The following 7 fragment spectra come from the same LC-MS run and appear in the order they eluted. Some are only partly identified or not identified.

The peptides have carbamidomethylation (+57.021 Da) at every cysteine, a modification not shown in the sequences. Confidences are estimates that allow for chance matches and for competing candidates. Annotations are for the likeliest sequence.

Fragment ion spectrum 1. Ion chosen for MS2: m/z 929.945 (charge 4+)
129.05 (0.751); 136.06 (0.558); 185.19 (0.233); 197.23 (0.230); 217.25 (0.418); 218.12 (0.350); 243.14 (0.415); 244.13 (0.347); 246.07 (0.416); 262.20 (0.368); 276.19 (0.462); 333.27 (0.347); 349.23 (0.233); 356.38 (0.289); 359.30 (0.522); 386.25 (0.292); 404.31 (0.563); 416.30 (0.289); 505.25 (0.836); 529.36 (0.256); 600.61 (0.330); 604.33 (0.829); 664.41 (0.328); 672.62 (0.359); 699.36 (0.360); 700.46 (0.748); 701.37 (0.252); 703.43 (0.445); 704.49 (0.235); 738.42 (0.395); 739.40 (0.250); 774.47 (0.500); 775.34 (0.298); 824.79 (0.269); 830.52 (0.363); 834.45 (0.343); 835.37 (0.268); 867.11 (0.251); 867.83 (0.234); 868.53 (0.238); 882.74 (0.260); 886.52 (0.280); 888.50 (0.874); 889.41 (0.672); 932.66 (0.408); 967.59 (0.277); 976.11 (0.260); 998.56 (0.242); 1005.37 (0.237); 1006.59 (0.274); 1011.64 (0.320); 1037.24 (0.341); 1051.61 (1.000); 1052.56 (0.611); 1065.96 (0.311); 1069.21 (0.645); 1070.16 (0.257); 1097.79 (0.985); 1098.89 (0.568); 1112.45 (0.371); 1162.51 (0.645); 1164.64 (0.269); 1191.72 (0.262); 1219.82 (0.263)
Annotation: y2 = 262.20, y3 = 333.27, y4 = 404.31, y5 = 505.25, y6 = 604.33, y7 = 703.43, y8 = 774.47, y9 = 888.50, y10 = 1051.61, y11 = 1164.64, y29+++ = 1006.59, b2 = 276.19, b6 = 699.36, b7 = 830.52, b10++ = 529.36, b16++ = 867.11, b17++ = 932.66, b18++ = 976.11, b19++ = 1011.64, b20++ = 1069.21, b21++ = 1097.79, b23++ = 1219.82, b28+++ = 1005.37, y4-H2O or b3-H2O = 386.25, imm. Y = 136.06, y7 13C = 704.49, y8 13C = 775.34, y10 13C = 1052.56
Call: CDKPVVMVGAM(+15.99)RPSTSMSADGPFNLYNAVVTAADK selected as M+1
Assignment confidence: toss-up
Next best: CDKPVVMVGAMRPSTSM(+15.99)SADGPFNLYNAVVTAADK selected as M+1 (long shot); CDKPVVMVGAM(+15.99)RPSTSMSADGPFN(+0.98)LYNAVVTAADK (long shot)
Precursor neutral mass: 3715.751 Da (M+1 peak)

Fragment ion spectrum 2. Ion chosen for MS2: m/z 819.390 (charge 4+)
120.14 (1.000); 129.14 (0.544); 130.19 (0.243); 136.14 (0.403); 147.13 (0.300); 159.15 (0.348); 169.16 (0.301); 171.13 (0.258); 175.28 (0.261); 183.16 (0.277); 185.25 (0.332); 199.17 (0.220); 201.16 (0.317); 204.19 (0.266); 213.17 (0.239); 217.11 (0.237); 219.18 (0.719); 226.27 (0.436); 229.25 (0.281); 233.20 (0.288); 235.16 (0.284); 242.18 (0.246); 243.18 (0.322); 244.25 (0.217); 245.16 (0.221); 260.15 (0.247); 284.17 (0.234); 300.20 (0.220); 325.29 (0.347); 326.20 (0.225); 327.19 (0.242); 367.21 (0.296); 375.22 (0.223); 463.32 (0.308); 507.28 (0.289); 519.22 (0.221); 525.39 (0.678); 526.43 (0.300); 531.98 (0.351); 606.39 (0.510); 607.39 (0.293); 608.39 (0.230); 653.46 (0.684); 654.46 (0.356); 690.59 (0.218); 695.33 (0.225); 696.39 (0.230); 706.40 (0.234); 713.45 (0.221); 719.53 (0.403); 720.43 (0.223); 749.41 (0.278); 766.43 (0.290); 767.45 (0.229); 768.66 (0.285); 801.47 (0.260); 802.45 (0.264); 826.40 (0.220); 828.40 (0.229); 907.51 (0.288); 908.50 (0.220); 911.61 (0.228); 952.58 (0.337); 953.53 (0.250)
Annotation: y1 = 147.13, y2 = 260.15, y5 = 525.39, y7 = 713.45, y8 = 828.40, b6 = 749.41, b10++ = 606.39, b12++ = 719.53, y1-H2O = 129.14, y2-H2O = 242.18, y7-NH3 = 696.39, b3 or b6++ = 375.22, y5-H2O or a4 = 507.28, imm. F = 120.14, y5 13C = 526.43
Call: KFVCVDPHDIPQ(+0.98)VAFIDADMM(+15.99)DGMPPALK
Assignment confidence: long shot
Next best: KFVCVDPHDIPQVAFIDADM(+15.99)MDGMPPALK selected as M+1 (long shot); KFVCVDPHDIPQ(+0.98)VAFIDADM(+15.99)MDGMPPALK (long shot)
Precursor neutral mass: 3273.531 Da

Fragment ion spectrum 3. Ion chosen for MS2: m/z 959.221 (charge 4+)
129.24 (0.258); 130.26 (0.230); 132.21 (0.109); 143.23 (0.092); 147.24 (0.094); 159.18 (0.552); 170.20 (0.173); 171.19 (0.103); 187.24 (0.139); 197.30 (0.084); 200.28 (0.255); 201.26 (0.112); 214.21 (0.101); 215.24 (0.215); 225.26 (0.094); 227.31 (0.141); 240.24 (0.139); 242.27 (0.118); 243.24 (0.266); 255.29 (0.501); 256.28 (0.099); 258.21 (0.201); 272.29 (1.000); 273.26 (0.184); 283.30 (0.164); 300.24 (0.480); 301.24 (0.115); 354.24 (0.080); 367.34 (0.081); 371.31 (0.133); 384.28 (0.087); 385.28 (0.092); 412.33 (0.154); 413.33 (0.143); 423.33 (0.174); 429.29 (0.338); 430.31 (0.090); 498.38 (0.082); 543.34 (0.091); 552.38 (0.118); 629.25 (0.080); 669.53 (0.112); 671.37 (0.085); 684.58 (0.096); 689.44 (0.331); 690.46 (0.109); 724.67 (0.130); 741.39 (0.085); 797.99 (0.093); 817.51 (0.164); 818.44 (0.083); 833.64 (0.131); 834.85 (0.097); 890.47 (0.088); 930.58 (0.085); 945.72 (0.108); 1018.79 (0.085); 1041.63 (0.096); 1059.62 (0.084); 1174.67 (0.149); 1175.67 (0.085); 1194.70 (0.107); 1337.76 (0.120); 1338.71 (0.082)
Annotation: y1 = 147.24, y3 = 423.33, y4 = 552.38, y5 = 689.44, y6 = 817.51, y7 = 930.58, y8 = 1059.62, y9 = 1174.67, y10 = 1337.76, y10++ = 669.53, y13++ = 833.64, y16++ = 1018.79, b2 = 300.24, b3 = 429.29, y2-H2O = 258.21, y5-H2O = 671.37, a2 = 272.29, y12++ or y19+++ = 797.99, y8-H2O or y25+++ = 1041.63, imm. W = 159.18, b3 13C = 430.31, y5 13C = 690.46, y6 13C = 818.44, y9 13C = 1175.67, y10 13C = 1338.71
Call: WLELGLTDEEKQNQLEQLAEQYDELKHEFEK selected as M+1
Assignment confidence: likely
Next best: -
Precursor neutral mass: 3832.855 Da (M+1 peak)

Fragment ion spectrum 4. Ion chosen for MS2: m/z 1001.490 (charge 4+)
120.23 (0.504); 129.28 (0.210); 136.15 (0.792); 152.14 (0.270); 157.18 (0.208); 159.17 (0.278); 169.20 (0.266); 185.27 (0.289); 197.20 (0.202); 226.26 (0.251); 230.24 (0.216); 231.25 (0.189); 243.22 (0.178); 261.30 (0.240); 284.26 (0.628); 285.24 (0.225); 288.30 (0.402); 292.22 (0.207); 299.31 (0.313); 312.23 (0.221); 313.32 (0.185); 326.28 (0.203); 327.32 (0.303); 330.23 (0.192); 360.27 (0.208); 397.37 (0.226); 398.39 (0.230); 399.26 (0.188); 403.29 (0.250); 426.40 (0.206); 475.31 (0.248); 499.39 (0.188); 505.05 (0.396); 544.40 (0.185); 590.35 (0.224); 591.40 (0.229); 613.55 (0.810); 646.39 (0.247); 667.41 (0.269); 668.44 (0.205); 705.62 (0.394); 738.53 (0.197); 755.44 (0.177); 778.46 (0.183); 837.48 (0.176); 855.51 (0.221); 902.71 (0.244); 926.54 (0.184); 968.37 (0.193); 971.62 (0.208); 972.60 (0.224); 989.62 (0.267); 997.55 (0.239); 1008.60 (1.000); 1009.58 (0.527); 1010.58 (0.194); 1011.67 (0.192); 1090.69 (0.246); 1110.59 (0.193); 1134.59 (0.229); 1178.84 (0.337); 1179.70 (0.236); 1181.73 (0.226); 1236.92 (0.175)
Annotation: y2 = 261.30, y3 = 360.27, y4 = 475.31, y5 = 590.35, y7 = 855.51, y8 = 926.54, y9 = 997.55, y9++ = 499.39, y10 = 1134.59, y16++ = 902.71, y19++ = 1090.69, b2 = 157.18, b4 = 327.32, b5 = 426.40, b10 = 989.62, y2-H2O = 243.22, y7-H2O = 837.48, b10-H2O = 971.62, b10-NH3 = 972.60, a4 = 299.31, a5 = 398.39, a2 or y1-H2O = 129.28, imm. F = 120.23, imm. Y = 136.15
Call: VGGIVANNTYPADFIYQNMMIESNIIHAAHQN(+0.98)DVNK
Assignment confidence: very likely
Next best: VGGIVANNTYPADFIYQNMMIESNIIHAAHQ(+0.98)NDVNK (long shot)
PTMs: deamidation on N32
Bonds covered: 14 of 35
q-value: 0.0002
Precursor neutral mass: 4001.931 Da

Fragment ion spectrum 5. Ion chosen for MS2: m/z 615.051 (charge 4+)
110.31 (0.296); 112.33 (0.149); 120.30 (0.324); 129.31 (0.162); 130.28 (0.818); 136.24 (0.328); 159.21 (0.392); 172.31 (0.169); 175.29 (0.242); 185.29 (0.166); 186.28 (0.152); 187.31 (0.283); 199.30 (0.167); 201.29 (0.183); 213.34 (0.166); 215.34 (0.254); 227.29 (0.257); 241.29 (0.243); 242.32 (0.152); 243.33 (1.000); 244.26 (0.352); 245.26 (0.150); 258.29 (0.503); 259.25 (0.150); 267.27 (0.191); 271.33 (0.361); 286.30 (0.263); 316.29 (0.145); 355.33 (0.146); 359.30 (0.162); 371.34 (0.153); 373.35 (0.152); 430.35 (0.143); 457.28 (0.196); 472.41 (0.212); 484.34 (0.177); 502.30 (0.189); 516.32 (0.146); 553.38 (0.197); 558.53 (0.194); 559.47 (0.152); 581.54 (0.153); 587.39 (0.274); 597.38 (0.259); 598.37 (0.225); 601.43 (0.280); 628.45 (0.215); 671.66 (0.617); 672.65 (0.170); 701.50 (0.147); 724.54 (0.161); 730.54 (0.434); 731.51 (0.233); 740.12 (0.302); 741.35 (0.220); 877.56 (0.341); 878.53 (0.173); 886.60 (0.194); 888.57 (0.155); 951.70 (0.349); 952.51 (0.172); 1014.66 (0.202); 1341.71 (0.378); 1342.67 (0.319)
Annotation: y1 = 175.29, y3 = 359.30, y4 = 472.41, y5 = 601.43, y6 = 730.54, y7 = 877.56, y8 = 1014.66, y9++ = 558.53, y11 = 1341.71, y11++ = 671.66, y12++ = 740.12, y15++ = 951.70, b2 = 271.33, b3 = 457.28, a2 = 243.33, imm. F = 120.30, imm. Y = 136.24, imm. W = 159.21, y6 13C = 731.51, y7 13C = 878.53
Call: (+26.02)-IMWVMYEHPETHFEELALR
Assignment confidence: likely
Next best: -
Precursor neutral mass: 2456.175 Da

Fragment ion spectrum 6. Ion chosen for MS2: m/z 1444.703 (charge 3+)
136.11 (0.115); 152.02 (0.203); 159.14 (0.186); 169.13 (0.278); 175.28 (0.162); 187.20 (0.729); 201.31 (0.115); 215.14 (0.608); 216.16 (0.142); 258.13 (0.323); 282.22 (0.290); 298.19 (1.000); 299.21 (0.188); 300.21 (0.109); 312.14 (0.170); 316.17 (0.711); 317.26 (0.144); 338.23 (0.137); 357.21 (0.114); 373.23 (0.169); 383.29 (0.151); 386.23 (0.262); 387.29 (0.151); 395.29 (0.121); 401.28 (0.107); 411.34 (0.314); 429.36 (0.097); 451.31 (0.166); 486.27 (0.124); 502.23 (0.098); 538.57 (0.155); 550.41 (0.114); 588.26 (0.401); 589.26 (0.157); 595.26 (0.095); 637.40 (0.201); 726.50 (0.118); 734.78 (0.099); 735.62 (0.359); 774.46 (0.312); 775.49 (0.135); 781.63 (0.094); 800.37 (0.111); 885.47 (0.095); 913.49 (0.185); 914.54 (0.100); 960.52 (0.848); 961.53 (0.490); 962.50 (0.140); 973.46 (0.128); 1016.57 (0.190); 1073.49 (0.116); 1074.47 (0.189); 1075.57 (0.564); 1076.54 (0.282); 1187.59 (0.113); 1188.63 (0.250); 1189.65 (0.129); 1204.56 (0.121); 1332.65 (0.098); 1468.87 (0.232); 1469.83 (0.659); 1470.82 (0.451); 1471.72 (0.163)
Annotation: y1 = 175.28, y2 = 338.23, y3 = 451.31, y4 = 550.41, y5 = 637.40, y6 = 774.46, y8 = 960.52, y9 = 1075.57, y9++ = 538.57, y10 = 1188.63, y13 = 1469.83, y13++ = 735.62, b2 = 215.14, b3 = 316.17, b4 = 429.36, b9 = 1016.57, y7-H2O = 885.47, b3-H2O = 298.19, b4-H2O = 411.34, a2 = 187.20, a4 = 401.28, imm. Y = 136.11, imm. W = 159.14, y6 13C = 775.49, y8 13C = 961.53, y9 13C = 1076.54, y10 13C = 1189.65, y13 13C = 1470.82
Call: TLTIPCKSDPDLCMQLDAWDAETSIPALLN(+0.98)GEHSVLYR selected as M+1
Assignment confidence: likely
Next best: TLTIPCKSDPDLCMQLDAWDAETSIPALLNGEHSVLYR selected as M+2 (long shot)
Precursor neutral mass: 4331.087 Da (M+1 peak)

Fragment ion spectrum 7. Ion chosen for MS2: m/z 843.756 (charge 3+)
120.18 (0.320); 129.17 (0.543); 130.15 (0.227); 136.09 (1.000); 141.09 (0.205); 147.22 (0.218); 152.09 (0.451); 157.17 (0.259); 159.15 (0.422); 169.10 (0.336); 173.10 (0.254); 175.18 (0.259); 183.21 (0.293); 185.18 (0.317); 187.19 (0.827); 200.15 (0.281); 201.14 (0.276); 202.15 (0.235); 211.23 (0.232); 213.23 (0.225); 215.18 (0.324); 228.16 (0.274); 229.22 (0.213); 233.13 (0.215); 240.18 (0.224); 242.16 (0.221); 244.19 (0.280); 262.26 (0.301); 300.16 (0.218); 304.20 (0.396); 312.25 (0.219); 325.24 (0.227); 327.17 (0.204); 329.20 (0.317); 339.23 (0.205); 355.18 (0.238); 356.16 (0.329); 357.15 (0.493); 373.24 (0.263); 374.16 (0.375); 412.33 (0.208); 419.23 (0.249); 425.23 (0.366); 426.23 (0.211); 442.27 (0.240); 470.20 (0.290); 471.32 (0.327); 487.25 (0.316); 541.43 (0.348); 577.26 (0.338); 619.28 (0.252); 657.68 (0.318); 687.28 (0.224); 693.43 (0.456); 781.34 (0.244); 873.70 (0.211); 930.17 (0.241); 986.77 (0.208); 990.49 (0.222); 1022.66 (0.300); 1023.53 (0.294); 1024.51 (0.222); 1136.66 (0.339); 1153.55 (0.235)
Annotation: y1 = 147.22, y2 = 262.26, y3 = 425.23, y3++ = 213.23, y6 = 781.34, y8 = 1023.53, y9 = 1136.66, y11++ = 687.28, y15++ = 873.70, y16++ = 930.17, y17++ = 986.77, b2 = 173.10, b4 = 374.16, b5 = 487.25, y1-H2O = 129.17, b3-H2O = 242.16, b4-H2O = 356.16, b4-NH3 = 357.15, b5-NH3 = 470.20, y2-H2O or b5++ = 244.19, imm. Y = 136.09, y8 13C = 1024.51
Call: N(+0.98)GSNIALLNAMGHVIIEENLYDK
Assignment confidence: very likely
Next best: -
PTMs: deamidation on N1
Bonds covered: 13 of 22
Precursor neutral mass: 2528.246 Da

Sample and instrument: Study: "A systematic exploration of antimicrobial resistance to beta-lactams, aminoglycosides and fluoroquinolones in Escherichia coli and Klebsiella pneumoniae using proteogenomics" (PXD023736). The sample originates from Escherichia coli. Conditions of this sample: material: cell pellet; medium: Mueller-Hinton II broth; time: overnight culture. Digestion: trypsin. MS instrument: Orbitrap Fusion Lumos | fragmentation: HCD. Fragment tolerance: 0.5 m/z.